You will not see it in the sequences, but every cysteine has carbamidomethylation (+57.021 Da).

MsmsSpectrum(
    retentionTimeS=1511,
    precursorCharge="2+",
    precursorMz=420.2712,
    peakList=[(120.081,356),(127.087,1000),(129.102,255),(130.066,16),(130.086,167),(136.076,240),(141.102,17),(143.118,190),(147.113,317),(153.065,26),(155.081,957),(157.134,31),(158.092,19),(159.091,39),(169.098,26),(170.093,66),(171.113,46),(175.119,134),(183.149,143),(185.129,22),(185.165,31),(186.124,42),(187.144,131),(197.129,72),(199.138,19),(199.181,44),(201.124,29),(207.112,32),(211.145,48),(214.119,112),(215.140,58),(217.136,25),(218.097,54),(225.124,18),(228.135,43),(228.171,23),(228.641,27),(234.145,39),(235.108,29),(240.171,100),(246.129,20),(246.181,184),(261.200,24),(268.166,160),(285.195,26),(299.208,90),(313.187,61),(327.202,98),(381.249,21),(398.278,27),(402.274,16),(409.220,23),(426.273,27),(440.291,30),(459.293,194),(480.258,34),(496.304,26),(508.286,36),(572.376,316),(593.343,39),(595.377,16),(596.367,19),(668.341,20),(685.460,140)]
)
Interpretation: GPILGGVVK
Match probability: 50%
Not ruled out: GPIIGGVVK (50%)
What each peak is under the best match: 147.113 = y1, 246.181 = y2, 402.274 = y4, 459.293 = y5, 572.376 = y6, 685.460 = y7, 155.081 = b2, 268.166 = b3, 381.249 = b4, 129.102 = y1-18, 130.086 = y1-17, 228.171 = y2-18, 127.087 = a2, 240.171 = a3, 143.118 = int. LG-28, 171.113 = int. LG, 183.149 = int. PI-28, 211.145 = int. PI, 214.119 = int. GGV, 228.135 = int. LGG, 313.187 = int. GGVV, 327.202 = int. LGGV

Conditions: Digestion: trypsin. Peptides were fragmented with HCD and the spectra were recorded on Q Exactive HF.